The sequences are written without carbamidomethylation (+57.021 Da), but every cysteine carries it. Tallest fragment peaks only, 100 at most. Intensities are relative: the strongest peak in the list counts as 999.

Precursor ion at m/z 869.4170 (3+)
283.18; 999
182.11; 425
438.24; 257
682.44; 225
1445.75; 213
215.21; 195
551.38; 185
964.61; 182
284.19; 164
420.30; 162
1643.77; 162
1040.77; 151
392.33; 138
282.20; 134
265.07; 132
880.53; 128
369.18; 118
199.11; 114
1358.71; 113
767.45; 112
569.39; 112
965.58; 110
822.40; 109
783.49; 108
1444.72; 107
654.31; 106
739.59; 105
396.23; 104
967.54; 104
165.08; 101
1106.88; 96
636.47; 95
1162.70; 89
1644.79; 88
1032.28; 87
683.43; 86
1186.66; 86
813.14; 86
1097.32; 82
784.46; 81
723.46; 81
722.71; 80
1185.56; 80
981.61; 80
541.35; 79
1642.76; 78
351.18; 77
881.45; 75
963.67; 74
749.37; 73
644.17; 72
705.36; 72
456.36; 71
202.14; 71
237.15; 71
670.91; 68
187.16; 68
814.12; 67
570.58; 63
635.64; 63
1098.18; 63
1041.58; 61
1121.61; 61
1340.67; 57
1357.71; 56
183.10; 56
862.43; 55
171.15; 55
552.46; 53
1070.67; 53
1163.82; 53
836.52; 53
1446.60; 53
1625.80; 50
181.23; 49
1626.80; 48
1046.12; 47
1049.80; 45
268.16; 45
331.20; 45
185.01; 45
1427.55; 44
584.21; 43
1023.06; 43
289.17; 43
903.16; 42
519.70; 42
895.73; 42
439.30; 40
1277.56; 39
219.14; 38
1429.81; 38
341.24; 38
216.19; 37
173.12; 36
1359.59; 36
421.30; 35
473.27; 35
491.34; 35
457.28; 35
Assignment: SNSSGNLHM[Oxidation]AGLTASPTPPSSSIITY [fairly high]
Modified residues: oxidation on M9; Formula: C110H176N30O41S; Monoisotopic mass: 2605.2330 Da; Backbone bonds with an ion: 10 of 25; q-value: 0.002; Neutral mass: 2605.229 Da
Explained peaks:
m/z 182.11: y1
m/z 185.01: b2-NH3
m/z 202.14: b2
m/z 265.07: y2-H2O
m/z 283.18: y2
m/z 289.17: b3
m/z 396.23: y3
m/z 491.34: y4-H2O
m/z 722.71: b15^2+
m/z 813.14: b17-H2O^2+
m/z 964.61: y9
m/z 965.58: y9 isotope
m/z 1040.77: b22-H2O^2+
m/z 1049.80: b22^2+
m/z 1097.32: b23-H2O^2+
m/z 1162.70: y11 or b24^2+
m/z 1185.56: b12
m/z 1340.67: b14-NH3
m/z 1357.71: b14
m/z 1444.72: b15
m/z 1625.80: b17-NH3
m/z 1626.80: b17-NH3 isotope
m/z 1642.76: b17

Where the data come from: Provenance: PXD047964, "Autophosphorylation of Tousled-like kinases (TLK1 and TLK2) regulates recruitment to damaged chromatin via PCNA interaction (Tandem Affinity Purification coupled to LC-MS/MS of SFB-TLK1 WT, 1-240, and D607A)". This one is from Homo sapiens. Sample conditions: strain: HEK293T; material: cells; treatment: tandem affinity purification with SFB-TLK1 bait; extract: streptavidin and S-protein affinity purified complexes. The digest was prepared with trypsin. Measurements were performed with Orbitrap Fusion Lumos as the instrument. Fragments were measured at unit resolution, so match them within 0.5 m/z.